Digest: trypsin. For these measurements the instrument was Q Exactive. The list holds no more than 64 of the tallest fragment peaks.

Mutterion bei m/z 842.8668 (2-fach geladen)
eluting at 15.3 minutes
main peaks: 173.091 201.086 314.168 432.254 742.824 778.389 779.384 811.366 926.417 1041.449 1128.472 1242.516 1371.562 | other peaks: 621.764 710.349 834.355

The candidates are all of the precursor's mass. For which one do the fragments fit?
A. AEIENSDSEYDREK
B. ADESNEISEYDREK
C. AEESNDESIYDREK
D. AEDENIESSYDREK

Option: A; peptide: AEIENSDSEYDREK. b and y ions matched: 11 for A, 3 for B, 4 for C and 4 for D.

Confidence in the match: 0.99
Annotated peaks:
201.086 b2+
742.824 y12++
926.417 y7+
1242.516 y10+
1128.472 y9+
1371.562 y11+
432.254 y3+
314.168 b3+
1041.449 y8+
173.091 a2+
834.355 precursor-NH3++
621.764 y10++
710.349 y5+